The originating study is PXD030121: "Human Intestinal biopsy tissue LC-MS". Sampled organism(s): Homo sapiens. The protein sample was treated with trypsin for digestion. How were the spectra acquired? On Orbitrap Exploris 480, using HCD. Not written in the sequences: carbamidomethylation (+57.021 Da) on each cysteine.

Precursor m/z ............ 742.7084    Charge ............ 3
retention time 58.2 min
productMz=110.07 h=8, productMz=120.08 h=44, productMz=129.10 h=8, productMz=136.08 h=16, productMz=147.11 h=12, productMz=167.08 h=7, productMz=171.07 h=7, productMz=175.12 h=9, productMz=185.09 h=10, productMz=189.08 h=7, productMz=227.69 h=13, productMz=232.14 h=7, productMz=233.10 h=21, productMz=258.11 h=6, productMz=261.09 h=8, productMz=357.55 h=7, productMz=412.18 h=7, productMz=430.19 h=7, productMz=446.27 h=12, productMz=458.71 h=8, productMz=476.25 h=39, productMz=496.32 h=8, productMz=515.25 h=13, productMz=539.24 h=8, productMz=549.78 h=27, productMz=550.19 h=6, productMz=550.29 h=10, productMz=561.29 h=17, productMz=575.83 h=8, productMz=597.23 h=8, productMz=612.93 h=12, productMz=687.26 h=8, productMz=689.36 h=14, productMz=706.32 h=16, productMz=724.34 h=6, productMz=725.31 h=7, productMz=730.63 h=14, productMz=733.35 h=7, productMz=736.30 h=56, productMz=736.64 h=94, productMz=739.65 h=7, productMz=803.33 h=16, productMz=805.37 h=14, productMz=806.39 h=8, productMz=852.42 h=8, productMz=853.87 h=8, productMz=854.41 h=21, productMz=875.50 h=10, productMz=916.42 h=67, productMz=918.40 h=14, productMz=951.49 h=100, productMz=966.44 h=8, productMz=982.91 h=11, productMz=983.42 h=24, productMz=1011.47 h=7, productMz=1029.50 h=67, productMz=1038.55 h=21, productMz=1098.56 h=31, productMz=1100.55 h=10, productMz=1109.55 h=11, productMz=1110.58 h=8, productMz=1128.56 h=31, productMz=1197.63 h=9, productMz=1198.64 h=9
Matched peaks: y1 +K 147.11, y4 +LHV 496.32, y8 951.49, y8++ 476.25, y9 +F 1098.56, y9++ 549.78, y10 +V 1197.63, b8 803.33, b9 +I 916.42, b9++ 458.71, b10 +L 1029.50, b10++ 515.25, b11 +V 1128.56, y1-H2O 129.10, immonium H 110.07, immonium F 120.08, y10 isotope 1198.64
Likeliest peptide: FTDHGSTGILVFPNEDLHVK
Confidence in the match: 0.90
Close rivals: none close
Modified residues: none
Chemical formula: C101H152N26O31
Backbone bonds with an ion: 7 of 19
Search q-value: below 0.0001
Protein: Legumain (LGMN, Q99538)
Position in protein: 145-164
Measured neutral mass: 2225.103 Da
Specificity: one end was not made by the enzyme